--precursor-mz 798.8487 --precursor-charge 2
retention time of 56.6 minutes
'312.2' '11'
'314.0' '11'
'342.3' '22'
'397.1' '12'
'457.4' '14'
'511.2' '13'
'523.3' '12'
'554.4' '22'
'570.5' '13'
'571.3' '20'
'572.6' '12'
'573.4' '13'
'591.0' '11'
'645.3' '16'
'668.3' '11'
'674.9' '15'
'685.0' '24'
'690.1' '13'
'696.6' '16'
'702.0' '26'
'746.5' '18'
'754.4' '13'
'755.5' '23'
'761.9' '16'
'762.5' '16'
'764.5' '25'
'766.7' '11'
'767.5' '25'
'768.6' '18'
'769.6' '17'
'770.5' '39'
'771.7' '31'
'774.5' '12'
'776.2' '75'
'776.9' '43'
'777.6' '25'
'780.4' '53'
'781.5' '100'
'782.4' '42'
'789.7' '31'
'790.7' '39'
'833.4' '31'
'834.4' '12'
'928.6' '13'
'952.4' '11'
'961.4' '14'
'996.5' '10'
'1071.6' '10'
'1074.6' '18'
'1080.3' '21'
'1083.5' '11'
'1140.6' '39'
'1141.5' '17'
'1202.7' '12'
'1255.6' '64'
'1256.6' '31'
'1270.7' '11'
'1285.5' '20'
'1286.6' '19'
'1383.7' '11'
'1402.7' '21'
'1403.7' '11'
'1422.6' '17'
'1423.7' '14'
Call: [Carbamidomethyl]-HFDGSYSTFGEHR [0.70]; or H[Carbamidomethyl]FDGSYSTFGEHR [0.20]
The peaks do not settle the modification site.
Organism: Bos taurus
Peak annotations (first sequence): 1255.6: y(11) | 1140.6: y(10) | 790.7: prec-NH3^2+ | 1256.6: y(11) 13C | 833.4: y(7) | 789.7: prec-H2O^2+ | 702.0: y(12)^2+ | 342.3: b(2) | 1402.7: y(12) | 1285.5: b(11) | 1286.6: b(11) 13C | 746.5: y(6) | 1422.6: b(12) | 1141.5: y(10) 13C | 645.3: y(5) | 1423.7: b(12) 13C | 457.4: b(3) | 573.4: a(5) | 834.4: y(7) 13C | 312.2: y(2) | 1403.7: y(12) 13C | 952.4: b(8) | 1083.5: y(9) | 996.5: y(8)

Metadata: Organism: Canis lupus familiaris. Sample conditions: strain: MDCK; material: extracellular vesicles from conditioned medium; medium: MEM with 5% exosome-depleted FBS; extract: ultracentrifugation pellet, tryptic digest. Cleavage enzyme: trypsin. The experiment used LTQ Orbitrap Elite as its mass spectrometer. Fragment masses are of low resolution, good to about 0.5 m/z.